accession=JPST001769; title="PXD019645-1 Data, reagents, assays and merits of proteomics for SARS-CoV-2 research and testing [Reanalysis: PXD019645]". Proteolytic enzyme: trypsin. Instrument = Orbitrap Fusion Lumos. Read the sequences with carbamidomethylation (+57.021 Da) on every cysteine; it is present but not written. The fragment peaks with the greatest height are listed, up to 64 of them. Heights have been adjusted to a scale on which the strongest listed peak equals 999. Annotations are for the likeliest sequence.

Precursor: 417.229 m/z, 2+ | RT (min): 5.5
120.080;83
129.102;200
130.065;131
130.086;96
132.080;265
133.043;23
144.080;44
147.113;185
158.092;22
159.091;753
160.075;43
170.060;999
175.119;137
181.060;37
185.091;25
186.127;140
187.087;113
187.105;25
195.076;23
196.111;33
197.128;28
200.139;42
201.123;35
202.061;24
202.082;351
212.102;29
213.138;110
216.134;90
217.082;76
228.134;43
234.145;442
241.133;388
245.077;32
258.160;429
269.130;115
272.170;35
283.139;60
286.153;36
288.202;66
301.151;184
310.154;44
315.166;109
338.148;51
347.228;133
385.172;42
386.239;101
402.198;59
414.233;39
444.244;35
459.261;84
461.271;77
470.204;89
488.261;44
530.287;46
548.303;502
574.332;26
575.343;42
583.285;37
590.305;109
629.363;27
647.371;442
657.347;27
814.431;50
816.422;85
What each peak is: 159.091 [imm W], 548.303 [y5], 234.145 [y2], 647.371 [y6], 258.160 [a2], 202.082 [int SN], 129.102 [y1-H2O], 147.113 [y1], 301.151 [int VSN], 347.228 [y3], 315.166 [int SNI], 130.086 [y1-NH3], 216.134 [y2-H2O], 470.204 [b4-NH3], 461.271 [y4], 283.139 [int VSN-H2O], 402.198 [int SNIS], 530.287 [y5-H2O], 228.134 [int NI], 200.139 [int NI-CO], 414.233 [int VSNI], 583.285 [b5-NH3], 286.153 [b2], 444.244 [y4-NH3], 201.123 [int IS], 629.363 [y6-H2O], 187.105 [int VS]
ID: WVSNISK - 99%
Modified residues: none
Matched intensity: 55%
Measured neutral mass: 832.443 Da
Stretches of unproven order: none